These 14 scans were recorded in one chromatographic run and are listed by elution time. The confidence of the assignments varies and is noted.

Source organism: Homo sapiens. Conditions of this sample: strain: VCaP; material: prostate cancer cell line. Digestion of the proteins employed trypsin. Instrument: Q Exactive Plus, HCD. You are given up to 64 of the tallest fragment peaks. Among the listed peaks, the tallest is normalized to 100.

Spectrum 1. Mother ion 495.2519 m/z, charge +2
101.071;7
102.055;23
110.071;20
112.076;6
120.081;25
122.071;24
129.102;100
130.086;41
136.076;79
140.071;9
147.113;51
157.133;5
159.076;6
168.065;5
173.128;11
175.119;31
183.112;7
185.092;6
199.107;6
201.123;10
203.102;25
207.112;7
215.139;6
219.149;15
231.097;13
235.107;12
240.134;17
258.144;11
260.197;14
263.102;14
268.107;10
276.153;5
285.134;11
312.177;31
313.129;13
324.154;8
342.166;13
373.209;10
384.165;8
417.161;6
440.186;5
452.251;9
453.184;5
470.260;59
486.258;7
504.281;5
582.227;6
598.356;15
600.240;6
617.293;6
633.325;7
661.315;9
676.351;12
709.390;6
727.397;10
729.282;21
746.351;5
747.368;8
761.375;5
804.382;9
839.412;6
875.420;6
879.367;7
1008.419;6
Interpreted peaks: 147.113 is y1, 276.153 is y2, 373.209 is y3, 470.260 is y4, 598.356 is y5, 727.397 is y6, 263.102 is b2, 617.293 is b5, 129.102 is y1-H2O, 130.086 is y1-NH3, 258.144 is y2-H2O, 452.251 is y4-H2O, 709.390 is y6-H2O, 235.107 is a2, 324.154 is PPE internal, 102.055 is Imm-E, 136.076 is Imm-Y
Proposed peptide: [+27.9949]-AYEKPPEK
Conf.: probable, 85%
Alternatives: something else - unlikely, 15%
Intensity explained: 48% | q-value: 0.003

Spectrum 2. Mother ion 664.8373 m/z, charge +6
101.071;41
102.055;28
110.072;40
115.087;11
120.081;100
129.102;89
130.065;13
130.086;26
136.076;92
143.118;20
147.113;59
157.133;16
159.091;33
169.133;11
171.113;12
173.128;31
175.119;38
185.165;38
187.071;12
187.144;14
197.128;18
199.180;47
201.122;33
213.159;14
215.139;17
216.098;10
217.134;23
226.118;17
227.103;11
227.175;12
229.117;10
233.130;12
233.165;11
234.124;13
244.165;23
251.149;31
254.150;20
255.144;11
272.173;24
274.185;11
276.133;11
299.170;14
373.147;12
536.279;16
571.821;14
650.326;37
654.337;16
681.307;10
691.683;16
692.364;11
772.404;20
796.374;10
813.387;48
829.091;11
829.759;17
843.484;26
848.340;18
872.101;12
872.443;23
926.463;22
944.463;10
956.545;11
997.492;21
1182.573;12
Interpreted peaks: 175.119 is y1, 272.173 is y2, 536.279 is y4, 650.326 is y5, 813.387 is y6, 926.463 is y7, 997.492 is y8, 251.149 is b2, 772.404 is b20(3+), 872.443 is b24(3+), 255.144 is y2-NH3, 796.374 is y6-NH3, 217.134 is b4-H2O(2+), 299.170 is IQG internal, 101.071 is Imm-Q, 102.055 is Imm-E, 110.072 is Imm-H, 120.081 is Imm-F, 136.076 is Imm-Y
Proposed peptide: IHSLSSNKPQRPVFTHEN[+0.9840]IQGGGEPFQALYNYTPR
Conf.: unlikely, 25%
Alternatives: IHSLSSN[+0.9840]KPQRPVFTHENIQGGGEPFQALYNYTPR - unlikely, 20%; IHSLSSNKPQRPVFTHENIQGGGEPFQALYNYTPR as its M+1 isotope - unlikely, 15%; IHSLSSNKPQRPVFTHENIQ[+0.9840]GGGEPFQALYNYTPR - unlikely, 5%; something else - unlikely, 35%

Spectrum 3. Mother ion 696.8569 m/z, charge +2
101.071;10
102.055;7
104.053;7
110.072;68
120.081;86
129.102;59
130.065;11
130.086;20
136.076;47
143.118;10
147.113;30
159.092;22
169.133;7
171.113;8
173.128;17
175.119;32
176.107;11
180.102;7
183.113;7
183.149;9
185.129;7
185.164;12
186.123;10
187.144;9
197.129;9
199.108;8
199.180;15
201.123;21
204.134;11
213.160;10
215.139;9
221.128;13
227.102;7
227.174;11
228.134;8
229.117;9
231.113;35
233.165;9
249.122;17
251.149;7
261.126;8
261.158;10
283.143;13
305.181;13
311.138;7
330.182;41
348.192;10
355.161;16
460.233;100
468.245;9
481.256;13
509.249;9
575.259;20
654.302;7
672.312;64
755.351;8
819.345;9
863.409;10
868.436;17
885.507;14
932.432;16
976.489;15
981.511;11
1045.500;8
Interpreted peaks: 175.119 is y1, 460.233 is y4, 575.259 is y5, 672.312 is y6, 819.345 is y7, 932.432 is y8, 249.122 is b2, 348.192 is b3, 755.351 is y7-CH4SO, 868.436 is y8-CH4SO, 981.511 is y9-CH4SO, 231.113 is b2-H2O, 330.182 is b3-H2O, 221.128 is a2, 104.053 is Imm-M, 120.081 is Imm-F
Proposed peptide: FTVLLM[+15.9949]PN[+0.9840]GPMR
Conf.: confident, 99%
Alternatives: nothing close
Intensity explained: 42% | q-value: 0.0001

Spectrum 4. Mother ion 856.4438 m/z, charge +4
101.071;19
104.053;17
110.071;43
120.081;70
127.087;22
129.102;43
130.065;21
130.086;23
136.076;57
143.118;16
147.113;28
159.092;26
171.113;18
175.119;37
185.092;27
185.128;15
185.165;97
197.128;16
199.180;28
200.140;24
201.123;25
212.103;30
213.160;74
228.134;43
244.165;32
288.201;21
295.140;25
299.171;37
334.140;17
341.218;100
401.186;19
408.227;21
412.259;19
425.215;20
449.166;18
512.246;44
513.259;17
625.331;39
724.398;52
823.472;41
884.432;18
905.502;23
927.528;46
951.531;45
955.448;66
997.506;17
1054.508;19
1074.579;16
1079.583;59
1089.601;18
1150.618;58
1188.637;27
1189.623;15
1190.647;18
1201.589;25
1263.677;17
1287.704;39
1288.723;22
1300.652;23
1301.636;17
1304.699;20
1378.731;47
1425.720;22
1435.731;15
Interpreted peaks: 147.113 is y1, 244.165 is y2, 341.218 is y3, 171.113 is y3(2+), 905.502 is y7, 1089.601 is y9, 1190.647 is y10, 1304.699 is y11, 1435.731 is y12, 213.160 is b2, 129.102 is y1-H2O, 130.086 is y1-NH3, 1287.704 is y11-NH3, 185.165 is a2, 228.134 is GAV internal, 101.071 is Imm-Q, 104.053 is Imm-M, 110.071 is Imm-H, 159.092 is Imm-W
Proposed peptide: IVTTTGAVPGRPTMMISTTAMNTALLQWHPPK as its M+1 isotope
Conf.: possible, 60%
Alternatives: IVTTTGAVPGRPTMMISTTAMN[+0.9840]TALLQWHPPK - unlikely, 30%

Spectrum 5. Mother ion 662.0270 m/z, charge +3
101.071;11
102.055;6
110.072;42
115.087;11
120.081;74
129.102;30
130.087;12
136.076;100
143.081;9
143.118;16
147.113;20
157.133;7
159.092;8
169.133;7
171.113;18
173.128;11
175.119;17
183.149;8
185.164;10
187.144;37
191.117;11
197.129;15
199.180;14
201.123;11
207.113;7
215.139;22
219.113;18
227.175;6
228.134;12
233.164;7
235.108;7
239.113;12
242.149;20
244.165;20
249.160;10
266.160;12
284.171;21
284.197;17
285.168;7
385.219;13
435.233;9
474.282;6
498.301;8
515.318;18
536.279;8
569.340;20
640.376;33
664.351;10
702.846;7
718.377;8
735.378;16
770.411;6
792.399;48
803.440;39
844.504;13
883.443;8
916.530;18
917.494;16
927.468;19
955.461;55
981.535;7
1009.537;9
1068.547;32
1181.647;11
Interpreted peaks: 147.113 is y1, 284.171 is y2, 385.219 is y3, 498.301 is y4, 569.340 is y5, 640.376 is y6, 803.440 is y7, 916.530 is y8, 435.233 is b4, 536.279 is b5, 735.378 is b7, 792.399 is b8, 955.461 is b9, 1068.547 is b10, 129.102 is y1-H2O, 130.087 is y1-NH3, 266.160 is y2-H2O, 171.113 is a2, 927.468 is a9, 115.087 is AA-CO internal, 143.081 is AA internal, 187.144 is LT-CO internal, 197.129 is LT-H2O internal, 199.180 is LL-CO internal, 207.113 is YA-CO internal, 215.139 is LT internal, 227.175 is LL internal, 235.108 is YA internal, 239.113 is HT internal, 101.071 is Imm-Q, 110.072 is Imm-H, 136.076 is Imm-Y
Proposed peptide: [+27.9949]-GIVHTQAGYLLYAALTHK
Conf.: possible, 40%
Alternatives: something else - possible, 60%

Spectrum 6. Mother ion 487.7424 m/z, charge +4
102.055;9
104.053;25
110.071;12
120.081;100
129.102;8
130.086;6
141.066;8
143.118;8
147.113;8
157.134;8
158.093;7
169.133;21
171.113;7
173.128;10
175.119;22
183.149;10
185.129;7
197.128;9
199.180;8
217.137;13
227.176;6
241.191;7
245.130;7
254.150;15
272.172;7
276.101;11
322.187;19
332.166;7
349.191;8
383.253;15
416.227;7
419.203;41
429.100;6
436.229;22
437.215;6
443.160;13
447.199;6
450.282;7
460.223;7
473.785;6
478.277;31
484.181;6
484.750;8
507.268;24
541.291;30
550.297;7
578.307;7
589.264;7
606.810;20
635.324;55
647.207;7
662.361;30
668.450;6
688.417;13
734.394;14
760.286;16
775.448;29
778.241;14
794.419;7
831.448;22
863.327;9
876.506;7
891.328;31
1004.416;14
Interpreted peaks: 175.119 is y1, 322.187 is y2, 436.229 is y3, 507.268 is y4, 578.307 is y5, 635.324 is y6, 734.394 is y7, 831.448 is y8, 416.227 is y8(2+), 185.129 is b2, 332.166 is b3, 460.223 is b4, 760.286 is b6, 891.328 is b7, 1004.416 is b8, 158.093 is y1-NH3, 419.203 is y3-NH3, 157.134 is a2, 169.133 is PV-CO internal, 197.128 is PV internal, 199.180 is IL-CO internal, 217.137 is MI-CO internal, 227.176 is IL internal, 245.130 is MI internal, 254.150 is PVG internal, 276.101 is M[+15.9949]Q internal, 429.100 is M[+15.9949]QE[+23.9581] internal, 104.053 is Imm-M, 120.081 is Imm-F
Proposed peptide: LAM[+15.9949]QEFMILPVGAANFR with an aluminium ion in place of three protons (+23.958 Da) (unlocalised)
Conf.: probable, 90%
Alternatives: nothing close

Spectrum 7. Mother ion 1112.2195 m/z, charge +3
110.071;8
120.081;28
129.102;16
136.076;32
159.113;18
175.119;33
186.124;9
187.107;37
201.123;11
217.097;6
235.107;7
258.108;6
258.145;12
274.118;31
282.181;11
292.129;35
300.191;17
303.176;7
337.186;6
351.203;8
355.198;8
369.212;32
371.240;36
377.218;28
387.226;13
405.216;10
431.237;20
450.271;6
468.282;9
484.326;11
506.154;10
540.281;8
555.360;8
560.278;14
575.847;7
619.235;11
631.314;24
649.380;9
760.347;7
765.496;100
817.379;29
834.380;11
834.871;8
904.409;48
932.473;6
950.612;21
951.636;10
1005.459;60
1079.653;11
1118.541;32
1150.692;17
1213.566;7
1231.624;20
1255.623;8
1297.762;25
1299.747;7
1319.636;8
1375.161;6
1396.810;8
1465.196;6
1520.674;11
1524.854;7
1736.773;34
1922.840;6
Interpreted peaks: 175.119 is y1, 371.240 is y3, 186.124 is y3(2+), 484.326 is y4, 555.360 is y5, 765.496 is y7, 950.612 is y9, 1079.653 is y10, 1150.692 is y11, 575.847 is y11(2+), 1297.762 is y12, 649.380 is y12(2+), 235.107 is b2, 292.129 is b3, 405.216 is b4, 217.097 is b2-H2O, 274.118 is b3-H2O, 377.218 is a4, 201.123 is VT internal, 258.108 is QE internal, 258.145 is SGL internal, 282.181 is PLA internal, 120.081 is Imm-F, 136.076 is Imm-Y
Proposed peptide: FSGLYQETCSDLYVTCQVFAEGKPLALPVR
Conf.: probable, 90%
Alternatives: nothing close
Intensity explained: 45% | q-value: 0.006

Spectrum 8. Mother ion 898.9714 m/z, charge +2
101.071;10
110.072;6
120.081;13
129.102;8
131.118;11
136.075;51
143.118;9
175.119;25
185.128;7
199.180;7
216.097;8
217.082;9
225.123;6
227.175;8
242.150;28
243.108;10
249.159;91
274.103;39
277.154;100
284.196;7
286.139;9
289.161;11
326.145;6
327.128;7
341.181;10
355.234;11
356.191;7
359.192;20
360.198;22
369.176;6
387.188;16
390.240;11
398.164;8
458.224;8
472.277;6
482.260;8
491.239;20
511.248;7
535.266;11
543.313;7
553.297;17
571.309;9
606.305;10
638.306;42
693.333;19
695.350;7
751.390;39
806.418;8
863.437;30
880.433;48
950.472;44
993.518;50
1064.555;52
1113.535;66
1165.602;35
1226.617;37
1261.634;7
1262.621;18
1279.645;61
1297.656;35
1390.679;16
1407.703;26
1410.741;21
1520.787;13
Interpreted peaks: 175.119 is y1, 289.161 is y2, 360.198 is y3, 491.239 is y4, 638.306 is y5, 751.390 is y6, 880.433 is y7, 993.518 is y8, 1064.555 is y9, 1165.602 is y10, 1279.645 is y11, 1407.703 is y12, 1520.787 is y13, 277.154 is b2, 390.240 is b3, 1261.634 is y11-H2O, 1262.621 is y11-NH3, 1390.679 is y12-NH3, 695.350 is y12-H2O(2+), 249.159 is a2, 185.128 is AL internal, 199.180 is LL-CO internal, 216.097 is NT internal, 227.175 is LL internal, 242.150 is LQ internal, 243.108 is QN internal, 355.234 is LLQ internal, 356.191 is LQN internal, 101.071 is Imm-Q, 120.081 is Imm-F, 136.075 is Imm-Y
Proposed peptide: YLLQNTALEIFMANR
Conf.: probable, 90%
Alternatives: nothing close
Intensity explained: 62%

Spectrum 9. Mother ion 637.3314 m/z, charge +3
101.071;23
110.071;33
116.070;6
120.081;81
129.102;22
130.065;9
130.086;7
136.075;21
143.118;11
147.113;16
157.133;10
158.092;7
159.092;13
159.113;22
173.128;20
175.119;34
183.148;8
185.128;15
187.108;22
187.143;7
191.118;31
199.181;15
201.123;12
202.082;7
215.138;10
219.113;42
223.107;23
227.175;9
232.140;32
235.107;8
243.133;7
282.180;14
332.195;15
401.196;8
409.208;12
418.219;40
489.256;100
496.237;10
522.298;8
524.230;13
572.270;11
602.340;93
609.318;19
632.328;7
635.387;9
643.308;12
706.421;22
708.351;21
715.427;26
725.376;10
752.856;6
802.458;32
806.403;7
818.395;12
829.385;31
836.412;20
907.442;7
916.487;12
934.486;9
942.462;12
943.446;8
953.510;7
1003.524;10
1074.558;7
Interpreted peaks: 175.119 is y1, 232.140 is y2, 418.219 is y3, 489.256 is y4, 602.340 is y5, 715.427 is y6, 802.458 is y7, 916.487 is y8, 1003.524 is y9, 1074.558 is y10, 187.108 is b2, 524.230 is b5, 708.351 is b7, 836.412 is b8, 907.442 is b9, 158.092 is y1-NH3, 401.196 is y3-NH3, 282.180 is b3-H2O, 818.395 is b8-H2O, 159.113 is a2, 496.237 is a5, 157.133 is IA-CO internal, 173.128 is SI-CO internal, 185.128 is IA internal, 199.181 is LI-CO internal, 201.123 is SI internal, 202.082 is SN internal, 227.175 is LI internal, 101.071 is Imm-Q, 159.092 is Imm-W
Proposed peptide: VSIAELAQASNSLIAWGR and an aluminium ion in place of three protons (+23.958 Da), position not fixed by the fragments
Conf.: probable, 90%
Alternatives: nothing close

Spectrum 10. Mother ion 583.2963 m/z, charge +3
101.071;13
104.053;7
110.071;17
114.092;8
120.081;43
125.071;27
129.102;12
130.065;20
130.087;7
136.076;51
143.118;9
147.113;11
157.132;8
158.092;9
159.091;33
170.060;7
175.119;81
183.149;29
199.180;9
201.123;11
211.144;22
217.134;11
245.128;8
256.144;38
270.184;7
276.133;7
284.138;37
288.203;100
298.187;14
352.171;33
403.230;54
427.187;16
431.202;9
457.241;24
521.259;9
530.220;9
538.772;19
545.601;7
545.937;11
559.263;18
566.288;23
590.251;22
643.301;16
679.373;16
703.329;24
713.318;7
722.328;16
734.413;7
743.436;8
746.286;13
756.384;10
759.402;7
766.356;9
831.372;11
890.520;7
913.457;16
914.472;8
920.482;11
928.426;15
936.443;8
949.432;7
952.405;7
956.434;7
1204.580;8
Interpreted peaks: 175.119 is y1, 288.203 is y2, 427.187 is y3, 590.251 is y4, 703.329 is y5, 352.171 is y5(2+), 457.241 is y7(2+), 538.772 is y8(2+), 1204.580 is y9, 545.601 is y12(3+), 211.144 is b2, 158.092 is y1-NH3, 183.149 is a2, 256.144 is PW-CO internal, 276.133 is FQ internal, 284.138 is PW internal, 559.263 is PWFQ internal, 722.328 is PWFQY internal, 101.071 is Imm-Q, 120.081 is Imm-F, 136.076 is Imm-Y, 159.091 is Imm-W, 545.937 is y12(3+) M+1
Proposed peptide: IPWFQYPIIYDIR, carrying an aluminium ion in place of three protons (+23.958 Da) at an undetermined site
Conf.: probable, 90%
Alternatives: nothing close

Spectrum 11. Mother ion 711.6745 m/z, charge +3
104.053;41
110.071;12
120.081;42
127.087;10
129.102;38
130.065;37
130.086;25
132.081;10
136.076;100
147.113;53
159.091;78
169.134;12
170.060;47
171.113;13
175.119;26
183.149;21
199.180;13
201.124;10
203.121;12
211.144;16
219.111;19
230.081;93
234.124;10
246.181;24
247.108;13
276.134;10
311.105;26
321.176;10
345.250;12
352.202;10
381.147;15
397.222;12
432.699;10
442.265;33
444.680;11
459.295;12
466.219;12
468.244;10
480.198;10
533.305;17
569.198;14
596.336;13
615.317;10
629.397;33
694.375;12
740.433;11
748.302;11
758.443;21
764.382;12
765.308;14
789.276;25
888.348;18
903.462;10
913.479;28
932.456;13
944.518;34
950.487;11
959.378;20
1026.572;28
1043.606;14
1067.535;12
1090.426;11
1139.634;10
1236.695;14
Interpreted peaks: no ion series assigned
Proposed peptide: unknown

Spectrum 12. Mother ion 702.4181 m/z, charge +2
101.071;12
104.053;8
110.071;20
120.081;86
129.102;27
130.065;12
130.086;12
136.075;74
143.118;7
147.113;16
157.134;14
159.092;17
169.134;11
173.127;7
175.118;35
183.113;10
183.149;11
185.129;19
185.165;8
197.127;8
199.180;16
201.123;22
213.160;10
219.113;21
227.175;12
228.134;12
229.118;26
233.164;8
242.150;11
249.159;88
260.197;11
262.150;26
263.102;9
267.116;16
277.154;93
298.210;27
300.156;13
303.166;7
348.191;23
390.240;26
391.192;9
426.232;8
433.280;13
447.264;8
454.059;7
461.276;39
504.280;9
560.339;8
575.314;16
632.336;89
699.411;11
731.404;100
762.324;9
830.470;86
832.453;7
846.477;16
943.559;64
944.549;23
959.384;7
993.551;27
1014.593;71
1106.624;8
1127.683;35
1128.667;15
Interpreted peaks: 175.118 is y1, 262.150 is y2, 391.192 is y3, 504.280 is y4, 575.314 is y5, 632.336 is y6, 731.404 is y7, 830.470 is y8, 943.559 is y9, 1014.593 is y10, 1127.683 is y11, 277.154 is b2, 390.240 is b3, 461.276 is b4, 249.159 is a2, 433.280 is a4, 157.134 is IA-CO internal, 185.129 is IA internal, 185.165 is LV-CO internal, 199.180 is LI-CO internal, 213.160 is LV internal, 227.175 is LI internal, 228.134 is VGA internal, 242.150 is GAL internal, 298.210 is LIA internal, 136.075 is Imm-Y
Proposed peptide: YLIALVVGALESR
Conf.: confident, 99%
Alternatives: nothing close
Intensity explained: 64% | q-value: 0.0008

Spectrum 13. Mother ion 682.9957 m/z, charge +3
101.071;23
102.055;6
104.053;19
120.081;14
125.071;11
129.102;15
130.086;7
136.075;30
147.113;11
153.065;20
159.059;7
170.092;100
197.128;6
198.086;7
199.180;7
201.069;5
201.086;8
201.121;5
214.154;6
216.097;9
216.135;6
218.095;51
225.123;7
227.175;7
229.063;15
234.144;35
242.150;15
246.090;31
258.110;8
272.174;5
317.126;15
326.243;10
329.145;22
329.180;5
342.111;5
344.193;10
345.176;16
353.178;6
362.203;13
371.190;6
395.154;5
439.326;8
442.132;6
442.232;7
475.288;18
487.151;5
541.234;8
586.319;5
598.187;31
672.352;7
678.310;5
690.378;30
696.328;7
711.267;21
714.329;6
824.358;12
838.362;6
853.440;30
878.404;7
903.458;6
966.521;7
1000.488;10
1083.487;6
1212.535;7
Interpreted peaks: 147.113 is y1, 234.144 is y2, 362.203 is y3, 475.288 is y4, 690.378 is y6, 853.440 is y7, 966.521 is y8, 246.090 is b2, 317.126 is b3, 598.187 is b5, 711.267 is b6, 824.358 is b7, 129.102 is y1-H2O, 130.086 is y1-NH3, 216.135 is y2-H2O, 344.193 is y3-H2O, 345.176 is y3-NH3, 586.319 is y5-NH3, 229.063 is b2-NH3, 218.095 is a2, 198.086 is SQ-H2O internal, 199.180 is II-CO internal, 214.154 is QI-CO internal, 216.097 is SQ internal, 227.175 is II internal, 242.150 is QI internal, 258.110 is QE internal, 329.180 is SQI internal, 353.178 is IQE-H2O internal, 371.190 is IQE internal, 101.071 is Imm-Q, 102.055 is Imm-E, 104.053 is Imm-M, 136.075 is Imm-Y
Proposed peptide: NMAEQIIQEIYSQIQSK with an aluminium ion in place of three protons (+23.958 Da); the site is not settled
Conf.: probable, 90%
Alternatives: nothing close

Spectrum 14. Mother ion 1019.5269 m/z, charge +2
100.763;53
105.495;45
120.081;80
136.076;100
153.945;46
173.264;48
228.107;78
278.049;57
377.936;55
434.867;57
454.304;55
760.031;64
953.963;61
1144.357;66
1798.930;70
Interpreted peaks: 1798.930 is y14, 120.081 is Imm-F, 136.076 is Imm-Y
Proposed peptide: THKWFATTDWIAIYQR as its M+1 isotope
Conf.: possible, 45%
Alternatives: something else - possible, 55%